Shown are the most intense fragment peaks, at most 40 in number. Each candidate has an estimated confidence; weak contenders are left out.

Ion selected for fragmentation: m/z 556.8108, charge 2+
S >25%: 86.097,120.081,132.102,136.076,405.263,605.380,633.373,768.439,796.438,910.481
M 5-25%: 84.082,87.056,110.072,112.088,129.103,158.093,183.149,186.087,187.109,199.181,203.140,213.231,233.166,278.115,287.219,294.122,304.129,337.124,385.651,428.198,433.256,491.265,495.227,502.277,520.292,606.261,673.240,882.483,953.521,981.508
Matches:
- RYLSLYNAL, 0.99
Mods: none
Elemental formula: C52H81N13O14
Theoretical neutral mass: 1111.6026 Da
Matched intensity: 73%
Bonds covered: 6 of 8
Observed mass: 1111.607 Da
Order not shown by the fragments: R1-L3
What each peak is:
132.102	y1+
203.140	y2+
433.256	b3+
520.292	b4+
633.373	b5+
796.438	b6+
910.481	b7+
491.265	b8++
502.277	b4-H2O+
405.263	a3+
605.380	a5+
768.439	a6+
882.483	a7+
158.093	int. NA-CO
186.087	int. NA
278.115	int. YN
86.097	immonium L/I
87.056	immonium N
112.088	immonium R-NH3
136.076	immonium Y

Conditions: The sample is from Homo sapiens. Conditions of this sample: extract: MHC class I immunoprecipitated peptides. The samples were not digested with a protease. MS instrument: orbitrap.